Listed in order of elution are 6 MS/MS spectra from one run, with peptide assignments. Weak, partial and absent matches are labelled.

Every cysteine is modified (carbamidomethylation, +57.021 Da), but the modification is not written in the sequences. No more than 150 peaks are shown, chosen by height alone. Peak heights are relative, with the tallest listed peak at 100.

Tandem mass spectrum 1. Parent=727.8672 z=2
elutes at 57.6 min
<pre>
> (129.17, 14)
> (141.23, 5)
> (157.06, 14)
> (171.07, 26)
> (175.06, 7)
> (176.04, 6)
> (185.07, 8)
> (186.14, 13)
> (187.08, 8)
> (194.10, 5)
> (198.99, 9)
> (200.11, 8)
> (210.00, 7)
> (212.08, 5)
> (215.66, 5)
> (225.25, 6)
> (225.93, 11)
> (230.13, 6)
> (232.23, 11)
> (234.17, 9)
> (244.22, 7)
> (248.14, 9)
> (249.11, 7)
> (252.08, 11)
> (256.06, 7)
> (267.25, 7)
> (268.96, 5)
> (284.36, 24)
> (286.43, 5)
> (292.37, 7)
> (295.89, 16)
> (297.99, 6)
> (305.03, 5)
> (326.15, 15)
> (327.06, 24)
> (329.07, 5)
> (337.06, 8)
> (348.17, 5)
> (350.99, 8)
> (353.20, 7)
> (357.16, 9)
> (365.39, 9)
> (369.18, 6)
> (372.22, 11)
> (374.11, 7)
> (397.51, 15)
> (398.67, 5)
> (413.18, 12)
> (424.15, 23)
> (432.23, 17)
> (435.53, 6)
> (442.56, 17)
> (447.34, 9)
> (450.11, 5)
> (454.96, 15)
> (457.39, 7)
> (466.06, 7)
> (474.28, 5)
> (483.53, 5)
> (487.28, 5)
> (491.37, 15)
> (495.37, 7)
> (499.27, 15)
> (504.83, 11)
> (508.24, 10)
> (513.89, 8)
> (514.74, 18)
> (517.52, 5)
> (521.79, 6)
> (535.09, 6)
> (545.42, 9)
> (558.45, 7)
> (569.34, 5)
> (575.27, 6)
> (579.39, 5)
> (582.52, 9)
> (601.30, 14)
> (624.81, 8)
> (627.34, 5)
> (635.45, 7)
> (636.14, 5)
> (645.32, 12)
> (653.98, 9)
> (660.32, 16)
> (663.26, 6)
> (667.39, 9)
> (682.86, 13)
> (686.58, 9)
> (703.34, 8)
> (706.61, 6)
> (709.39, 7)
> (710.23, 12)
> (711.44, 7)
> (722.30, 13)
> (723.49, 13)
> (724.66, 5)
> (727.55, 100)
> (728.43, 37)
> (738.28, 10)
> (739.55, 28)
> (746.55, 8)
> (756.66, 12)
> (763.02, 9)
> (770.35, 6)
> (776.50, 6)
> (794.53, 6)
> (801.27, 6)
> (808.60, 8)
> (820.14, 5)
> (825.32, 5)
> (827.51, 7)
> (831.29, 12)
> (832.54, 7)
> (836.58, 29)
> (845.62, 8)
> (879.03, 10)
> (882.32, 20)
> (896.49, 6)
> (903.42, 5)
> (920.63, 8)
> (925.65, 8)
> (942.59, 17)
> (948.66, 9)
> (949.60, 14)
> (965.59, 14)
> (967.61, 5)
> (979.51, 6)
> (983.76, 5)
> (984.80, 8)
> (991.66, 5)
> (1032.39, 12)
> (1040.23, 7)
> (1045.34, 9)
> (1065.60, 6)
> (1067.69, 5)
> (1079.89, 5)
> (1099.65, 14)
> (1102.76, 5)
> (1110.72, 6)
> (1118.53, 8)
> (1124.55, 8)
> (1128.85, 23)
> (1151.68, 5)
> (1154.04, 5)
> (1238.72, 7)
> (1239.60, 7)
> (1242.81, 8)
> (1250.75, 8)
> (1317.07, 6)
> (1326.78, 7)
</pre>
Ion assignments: {"175.06": "y1 +R", "723.49": "y6", "836.58": "y7 +L", "965.59": "y8 +E", "483.53": "y8++", "1128.85": "y9 +Y", "171.07": "a2", "724.66": "y6 M+1"}
Suggested sequence: VVQYELEQAGYR
Match confidence: good
Elemental formula: C65H99N17O21; Monoisotopic mass: 1453.7201 Da; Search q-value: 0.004; Protein match: Response regulator, OmpR/PhoB family (DR_0781, Q9RW88); Position in protein: 17-28; Precursor neutral mass: 1453.720 Da

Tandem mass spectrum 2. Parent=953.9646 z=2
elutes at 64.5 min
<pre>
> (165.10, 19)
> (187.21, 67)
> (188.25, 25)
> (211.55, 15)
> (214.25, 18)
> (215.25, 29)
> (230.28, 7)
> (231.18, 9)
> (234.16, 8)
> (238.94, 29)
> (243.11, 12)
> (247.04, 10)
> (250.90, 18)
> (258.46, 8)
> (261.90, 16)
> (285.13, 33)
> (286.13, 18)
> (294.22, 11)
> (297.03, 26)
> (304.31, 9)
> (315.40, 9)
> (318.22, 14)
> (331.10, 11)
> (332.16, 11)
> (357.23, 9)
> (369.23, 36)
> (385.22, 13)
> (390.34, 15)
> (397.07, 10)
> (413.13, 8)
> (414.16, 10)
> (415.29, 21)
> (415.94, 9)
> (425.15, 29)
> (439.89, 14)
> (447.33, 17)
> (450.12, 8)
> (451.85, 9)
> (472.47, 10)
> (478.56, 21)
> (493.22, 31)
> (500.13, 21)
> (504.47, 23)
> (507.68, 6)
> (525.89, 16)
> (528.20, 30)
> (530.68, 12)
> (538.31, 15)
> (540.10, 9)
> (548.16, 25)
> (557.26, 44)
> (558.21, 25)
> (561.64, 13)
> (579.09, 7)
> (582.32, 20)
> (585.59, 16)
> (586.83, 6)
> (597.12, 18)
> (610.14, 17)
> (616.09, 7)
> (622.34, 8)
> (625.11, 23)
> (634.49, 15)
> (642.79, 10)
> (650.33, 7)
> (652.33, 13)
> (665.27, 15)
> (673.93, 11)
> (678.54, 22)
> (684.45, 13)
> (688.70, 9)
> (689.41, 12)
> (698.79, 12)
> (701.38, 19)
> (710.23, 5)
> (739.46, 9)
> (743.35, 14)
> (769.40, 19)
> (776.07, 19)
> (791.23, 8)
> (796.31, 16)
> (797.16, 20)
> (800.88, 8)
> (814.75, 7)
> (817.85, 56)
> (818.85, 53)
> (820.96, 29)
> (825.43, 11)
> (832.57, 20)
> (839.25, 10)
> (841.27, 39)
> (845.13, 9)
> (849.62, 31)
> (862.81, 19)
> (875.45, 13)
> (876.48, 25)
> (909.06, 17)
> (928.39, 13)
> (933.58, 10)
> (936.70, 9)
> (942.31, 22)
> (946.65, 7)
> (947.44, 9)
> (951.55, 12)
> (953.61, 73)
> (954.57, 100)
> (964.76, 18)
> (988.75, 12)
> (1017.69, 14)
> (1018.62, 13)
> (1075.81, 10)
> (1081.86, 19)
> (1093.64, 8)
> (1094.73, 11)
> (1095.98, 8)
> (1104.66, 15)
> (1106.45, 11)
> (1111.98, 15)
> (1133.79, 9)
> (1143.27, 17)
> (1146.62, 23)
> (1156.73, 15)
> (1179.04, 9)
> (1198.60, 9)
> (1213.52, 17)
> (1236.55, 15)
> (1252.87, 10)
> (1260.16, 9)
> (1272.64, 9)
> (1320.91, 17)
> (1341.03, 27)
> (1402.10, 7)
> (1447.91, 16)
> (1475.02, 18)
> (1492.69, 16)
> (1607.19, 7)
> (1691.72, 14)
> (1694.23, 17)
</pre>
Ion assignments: no assignments
Suggested sequence: not identified
Precursor neutral mass: 1905.915 Da

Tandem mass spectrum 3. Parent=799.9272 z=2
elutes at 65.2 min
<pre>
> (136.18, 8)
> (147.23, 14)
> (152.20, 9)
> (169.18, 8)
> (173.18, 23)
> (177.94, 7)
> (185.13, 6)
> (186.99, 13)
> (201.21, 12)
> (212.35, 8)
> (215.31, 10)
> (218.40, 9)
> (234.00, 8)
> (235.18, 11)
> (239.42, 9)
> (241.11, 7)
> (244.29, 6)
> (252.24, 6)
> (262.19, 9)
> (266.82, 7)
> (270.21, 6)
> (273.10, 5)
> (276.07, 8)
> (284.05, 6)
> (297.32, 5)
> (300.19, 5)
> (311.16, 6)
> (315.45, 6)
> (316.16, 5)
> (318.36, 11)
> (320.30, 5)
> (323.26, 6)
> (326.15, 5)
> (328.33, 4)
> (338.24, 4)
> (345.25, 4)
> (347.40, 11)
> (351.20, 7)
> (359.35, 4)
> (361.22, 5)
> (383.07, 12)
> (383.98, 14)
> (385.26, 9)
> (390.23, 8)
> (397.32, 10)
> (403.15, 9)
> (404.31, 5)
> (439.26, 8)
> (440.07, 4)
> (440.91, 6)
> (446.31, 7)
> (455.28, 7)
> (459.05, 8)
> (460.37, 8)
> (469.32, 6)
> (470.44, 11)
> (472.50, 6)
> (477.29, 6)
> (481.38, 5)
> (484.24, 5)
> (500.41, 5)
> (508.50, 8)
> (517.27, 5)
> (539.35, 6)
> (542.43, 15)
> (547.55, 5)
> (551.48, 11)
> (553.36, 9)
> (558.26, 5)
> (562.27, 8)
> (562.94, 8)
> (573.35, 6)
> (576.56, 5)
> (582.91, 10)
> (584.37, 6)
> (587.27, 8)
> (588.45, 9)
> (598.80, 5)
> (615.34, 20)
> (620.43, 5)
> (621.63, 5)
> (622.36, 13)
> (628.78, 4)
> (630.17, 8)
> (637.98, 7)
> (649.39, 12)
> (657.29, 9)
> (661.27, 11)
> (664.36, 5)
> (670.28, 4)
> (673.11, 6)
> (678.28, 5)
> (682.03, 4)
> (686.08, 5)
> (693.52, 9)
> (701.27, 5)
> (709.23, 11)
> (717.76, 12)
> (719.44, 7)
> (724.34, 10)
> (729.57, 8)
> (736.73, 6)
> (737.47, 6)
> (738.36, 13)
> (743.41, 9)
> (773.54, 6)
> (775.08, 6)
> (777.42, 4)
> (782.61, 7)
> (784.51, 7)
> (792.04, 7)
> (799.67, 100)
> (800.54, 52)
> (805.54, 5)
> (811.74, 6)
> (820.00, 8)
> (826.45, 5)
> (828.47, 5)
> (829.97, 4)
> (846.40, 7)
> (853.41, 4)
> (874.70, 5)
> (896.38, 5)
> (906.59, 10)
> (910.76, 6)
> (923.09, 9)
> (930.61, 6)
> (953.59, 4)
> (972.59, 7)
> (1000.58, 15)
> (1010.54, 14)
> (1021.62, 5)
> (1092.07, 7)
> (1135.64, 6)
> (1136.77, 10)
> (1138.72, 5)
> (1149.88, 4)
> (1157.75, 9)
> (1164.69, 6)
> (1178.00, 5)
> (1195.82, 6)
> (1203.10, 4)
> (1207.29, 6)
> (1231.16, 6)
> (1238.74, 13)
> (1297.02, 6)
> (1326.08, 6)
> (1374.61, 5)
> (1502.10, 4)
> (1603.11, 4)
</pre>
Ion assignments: no assignments
Suggested sequence: no peptide assigned
Precursor neutral mass: 1597.840 Da

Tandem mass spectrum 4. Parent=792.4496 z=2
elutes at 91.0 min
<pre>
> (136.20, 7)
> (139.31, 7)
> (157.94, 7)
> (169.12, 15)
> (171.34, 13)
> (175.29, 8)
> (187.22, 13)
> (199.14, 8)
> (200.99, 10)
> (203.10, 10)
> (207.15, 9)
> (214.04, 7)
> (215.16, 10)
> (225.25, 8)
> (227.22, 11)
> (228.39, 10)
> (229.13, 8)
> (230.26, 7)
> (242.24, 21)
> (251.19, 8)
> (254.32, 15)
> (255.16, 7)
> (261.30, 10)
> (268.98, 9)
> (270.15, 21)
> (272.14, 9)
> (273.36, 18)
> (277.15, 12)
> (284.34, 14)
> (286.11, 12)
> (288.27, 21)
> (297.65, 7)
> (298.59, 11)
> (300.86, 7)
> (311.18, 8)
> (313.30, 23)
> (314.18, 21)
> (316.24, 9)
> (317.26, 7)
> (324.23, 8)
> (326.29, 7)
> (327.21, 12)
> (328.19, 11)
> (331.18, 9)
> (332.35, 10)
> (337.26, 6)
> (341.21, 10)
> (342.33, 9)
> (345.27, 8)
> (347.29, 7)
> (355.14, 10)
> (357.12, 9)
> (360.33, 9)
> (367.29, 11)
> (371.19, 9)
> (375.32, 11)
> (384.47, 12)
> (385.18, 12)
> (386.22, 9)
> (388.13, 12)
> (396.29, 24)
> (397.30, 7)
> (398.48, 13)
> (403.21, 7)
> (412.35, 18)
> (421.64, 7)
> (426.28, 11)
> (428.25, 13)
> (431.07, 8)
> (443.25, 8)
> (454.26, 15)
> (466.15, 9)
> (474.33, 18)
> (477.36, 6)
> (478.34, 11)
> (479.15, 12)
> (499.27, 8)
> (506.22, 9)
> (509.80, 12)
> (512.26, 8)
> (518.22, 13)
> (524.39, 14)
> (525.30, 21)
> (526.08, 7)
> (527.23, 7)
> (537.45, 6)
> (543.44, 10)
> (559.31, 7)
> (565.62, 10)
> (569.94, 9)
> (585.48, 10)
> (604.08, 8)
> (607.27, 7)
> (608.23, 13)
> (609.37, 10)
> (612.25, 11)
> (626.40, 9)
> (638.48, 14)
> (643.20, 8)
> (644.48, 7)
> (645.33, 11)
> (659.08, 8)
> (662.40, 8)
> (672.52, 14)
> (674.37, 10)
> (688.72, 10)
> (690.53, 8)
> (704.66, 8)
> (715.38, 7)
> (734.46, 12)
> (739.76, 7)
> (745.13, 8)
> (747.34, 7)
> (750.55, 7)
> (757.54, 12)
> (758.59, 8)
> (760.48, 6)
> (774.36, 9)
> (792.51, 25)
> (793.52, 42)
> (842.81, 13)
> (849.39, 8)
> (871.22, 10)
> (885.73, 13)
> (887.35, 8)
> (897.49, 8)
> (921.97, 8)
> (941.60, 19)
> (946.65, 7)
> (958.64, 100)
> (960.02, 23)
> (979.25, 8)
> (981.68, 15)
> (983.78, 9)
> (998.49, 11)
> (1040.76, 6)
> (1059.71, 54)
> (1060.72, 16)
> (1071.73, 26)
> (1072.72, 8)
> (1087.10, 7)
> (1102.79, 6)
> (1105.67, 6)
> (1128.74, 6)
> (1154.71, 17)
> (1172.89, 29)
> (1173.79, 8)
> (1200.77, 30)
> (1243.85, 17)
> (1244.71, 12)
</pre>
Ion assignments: no assignments
Suggested sequence: no peptide assigned
Precursor neutral mass: 1582.885 Da

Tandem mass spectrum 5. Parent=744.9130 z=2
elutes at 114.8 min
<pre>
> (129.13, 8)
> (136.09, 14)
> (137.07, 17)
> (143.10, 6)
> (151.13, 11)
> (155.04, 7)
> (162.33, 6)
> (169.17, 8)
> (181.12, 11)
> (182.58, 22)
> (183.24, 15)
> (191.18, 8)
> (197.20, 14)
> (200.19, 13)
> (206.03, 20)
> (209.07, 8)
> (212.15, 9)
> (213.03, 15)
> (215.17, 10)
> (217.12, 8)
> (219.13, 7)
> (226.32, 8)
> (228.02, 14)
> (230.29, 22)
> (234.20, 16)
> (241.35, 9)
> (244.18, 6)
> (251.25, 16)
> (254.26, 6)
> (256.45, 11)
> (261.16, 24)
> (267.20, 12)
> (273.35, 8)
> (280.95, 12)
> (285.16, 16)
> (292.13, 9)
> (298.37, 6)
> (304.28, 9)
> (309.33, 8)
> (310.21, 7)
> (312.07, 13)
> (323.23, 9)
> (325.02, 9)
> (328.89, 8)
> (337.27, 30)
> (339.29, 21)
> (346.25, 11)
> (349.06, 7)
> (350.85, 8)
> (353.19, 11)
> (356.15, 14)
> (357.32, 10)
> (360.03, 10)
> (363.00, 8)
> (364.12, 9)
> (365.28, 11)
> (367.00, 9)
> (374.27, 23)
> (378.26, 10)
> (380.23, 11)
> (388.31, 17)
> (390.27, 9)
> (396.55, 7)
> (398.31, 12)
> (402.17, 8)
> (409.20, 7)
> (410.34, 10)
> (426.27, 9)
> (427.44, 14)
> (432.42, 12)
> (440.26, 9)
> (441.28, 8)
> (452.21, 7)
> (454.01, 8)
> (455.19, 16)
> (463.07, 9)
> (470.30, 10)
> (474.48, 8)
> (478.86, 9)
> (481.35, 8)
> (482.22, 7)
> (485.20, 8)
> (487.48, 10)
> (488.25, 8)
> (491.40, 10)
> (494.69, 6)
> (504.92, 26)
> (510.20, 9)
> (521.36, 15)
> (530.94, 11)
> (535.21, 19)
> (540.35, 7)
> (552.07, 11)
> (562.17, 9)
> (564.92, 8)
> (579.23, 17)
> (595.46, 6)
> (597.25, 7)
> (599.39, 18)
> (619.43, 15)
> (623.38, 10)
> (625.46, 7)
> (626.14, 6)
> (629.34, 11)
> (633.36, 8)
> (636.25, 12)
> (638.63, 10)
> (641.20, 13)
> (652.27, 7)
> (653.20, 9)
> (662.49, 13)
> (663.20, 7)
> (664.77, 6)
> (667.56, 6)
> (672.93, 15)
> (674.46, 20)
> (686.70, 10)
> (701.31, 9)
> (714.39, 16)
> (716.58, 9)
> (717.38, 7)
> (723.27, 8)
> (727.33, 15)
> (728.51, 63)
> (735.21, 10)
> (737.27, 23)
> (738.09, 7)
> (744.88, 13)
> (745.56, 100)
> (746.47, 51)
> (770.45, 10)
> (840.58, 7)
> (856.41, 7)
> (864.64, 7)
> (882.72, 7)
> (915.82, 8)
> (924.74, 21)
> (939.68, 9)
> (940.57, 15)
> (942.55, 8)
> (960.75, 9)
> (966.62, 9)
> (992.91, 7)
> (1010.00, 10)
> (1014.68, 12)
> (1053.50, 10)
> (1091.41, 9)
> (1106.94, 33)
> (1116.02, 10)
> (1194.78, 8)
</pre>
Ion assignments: no assignments
Suggested sequence: no confident match
Precursor neutral mass: 1487.811 Da

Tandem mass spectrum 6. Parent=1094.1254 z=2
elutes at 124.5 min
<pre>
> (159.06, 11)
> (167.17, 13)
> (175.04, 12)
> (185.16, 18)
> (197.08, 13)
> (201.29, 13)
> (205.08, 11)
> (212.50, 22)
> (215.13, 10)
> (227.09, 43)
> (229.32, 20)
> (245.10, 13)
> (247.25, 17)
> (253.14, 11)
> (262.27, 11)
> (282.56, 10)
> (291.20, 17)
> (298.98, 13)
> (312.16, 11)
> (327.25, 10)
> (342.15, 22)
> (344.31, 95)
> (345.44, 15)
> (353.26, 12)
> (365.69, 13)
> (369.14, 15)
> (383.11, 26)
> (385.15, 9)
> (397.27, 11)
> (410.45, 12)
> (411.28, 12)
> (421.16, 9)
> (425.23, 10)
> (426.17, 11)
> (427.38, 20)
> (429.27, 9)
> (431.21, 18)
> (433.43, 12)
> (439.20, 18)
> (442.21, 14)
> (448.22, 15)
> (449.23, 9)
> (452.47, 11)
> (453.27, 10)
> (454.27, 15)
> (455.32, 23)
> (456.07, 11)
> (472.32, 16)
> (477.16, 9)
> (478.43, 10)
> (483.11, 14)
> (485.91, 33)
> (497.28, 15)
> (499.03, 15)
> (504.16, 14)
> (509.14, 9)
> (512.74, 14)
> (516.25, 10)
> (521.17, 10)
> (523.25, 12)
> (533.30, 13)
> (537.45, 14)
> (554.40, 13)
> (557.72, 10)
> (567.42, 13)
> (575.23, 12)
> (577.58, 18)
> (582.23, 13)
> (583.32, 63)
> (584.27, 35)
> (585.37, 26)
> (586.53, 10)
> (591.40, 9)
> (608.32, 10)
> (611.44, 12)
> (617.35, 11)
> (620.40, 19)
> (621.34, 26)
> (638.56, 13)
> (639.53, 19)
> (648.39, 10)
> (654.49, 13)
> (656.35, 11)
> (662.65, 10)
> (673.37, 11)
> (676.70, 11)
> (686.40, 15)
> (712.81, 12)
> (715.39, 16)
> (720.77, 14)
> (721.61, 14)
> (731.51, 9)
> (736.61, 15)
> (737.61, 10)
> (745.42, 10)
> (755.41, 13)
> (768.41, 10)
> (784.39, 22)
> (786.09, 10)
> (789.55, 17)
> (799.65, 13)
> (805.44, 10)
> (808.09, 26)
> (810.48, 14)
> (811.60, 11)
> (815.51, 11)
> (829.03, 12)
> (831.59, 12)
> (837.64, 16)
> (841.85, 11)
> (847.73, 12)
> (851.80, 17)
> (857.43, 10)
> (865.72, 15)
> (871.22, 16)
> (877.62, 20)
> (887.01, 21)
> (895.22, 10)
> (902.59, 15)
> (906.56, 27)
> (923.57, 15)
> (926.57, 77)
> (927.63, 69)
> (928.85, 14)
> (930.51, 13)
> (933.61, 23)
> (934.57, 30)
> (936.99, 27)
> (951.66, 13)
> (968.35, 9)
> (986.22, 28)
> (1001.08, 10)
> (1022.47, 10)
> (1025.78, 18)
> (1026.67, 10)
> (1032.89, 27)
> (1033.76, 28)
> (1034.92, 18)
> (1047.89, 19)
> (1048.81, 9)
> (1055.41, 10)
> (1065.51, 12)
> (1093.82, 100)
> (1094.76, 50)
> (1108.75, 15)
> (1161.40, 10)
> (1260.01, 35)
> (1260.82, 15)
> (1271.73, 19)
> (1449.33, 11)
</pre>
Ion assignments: no assignments
Suggested sequence: unidentified
Precursor neutral mass: 2186.236 Da

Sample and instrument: enzyme=trypsin. Method used for fragmentation: HCD. MS2 resolution: low (0.5 m/z tolerance).